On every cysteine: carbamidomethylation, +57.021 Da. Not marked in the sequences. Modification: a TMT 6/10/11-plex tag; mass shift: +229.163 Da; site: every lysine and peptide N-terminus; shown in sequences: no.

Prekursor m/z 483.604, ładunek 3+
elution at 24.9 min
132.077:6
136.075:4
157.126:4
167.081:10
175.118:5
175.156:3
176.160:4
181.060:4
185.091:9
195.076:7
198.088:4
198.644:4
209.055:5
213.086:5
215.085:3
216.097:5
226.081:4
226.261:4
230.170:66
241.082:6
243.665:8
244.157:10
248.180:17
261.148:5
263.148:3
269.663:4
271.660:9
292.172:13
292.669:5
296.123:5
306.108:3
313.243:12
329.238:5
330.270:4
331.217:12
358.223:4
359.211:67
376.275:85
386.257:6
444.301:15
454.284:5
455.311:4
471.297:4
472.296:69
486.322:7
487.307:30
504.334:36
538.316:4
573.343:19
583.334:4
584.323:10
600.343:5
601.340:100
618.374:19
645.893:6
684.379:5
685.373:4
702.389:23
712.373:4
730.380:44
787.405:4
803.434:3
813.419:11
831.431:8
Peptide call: ELEETNQK [99%]
Mods: only the fixed ones
Theoretical neutral mass: 1447.7924 Da
Explained intensity: 73%
Protein's organism: Homo sapiens
Neutral mass: 1447.790 Da
What each peak is:
mz,ion
198.088,int TN-H2O
216.097,int TN
230.170,whole tag
244.157,y2-NH3(2+)
331.217,a1
359.211,b1
376.275,y1
444.301,a2
454.284,b2-H2O
472.296,b2
486.322,y2-H2O
487.307,y2-NH3
504.334,y2
573.343,a3
583.334,b3-H2O
601.340,b3
618.374,y3
702.389,y4-NH3
712.373,b4-H2O
730.380,b4
803.434,a5
813.419,b5-H2O
831.431,b5

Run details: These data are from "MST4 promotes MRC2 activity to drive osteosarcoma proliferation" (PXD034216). Organism of origin: Homo sapiens. Sample conditions: strain: SaOS-2; material: osteosarcoma cells; tmt mix: MST4 overexpression and empty vector control, three replicates each. Enzyme used for proteolysis: trypsin. Data were collected with HCD fragmentation on Orbitrap Fusion.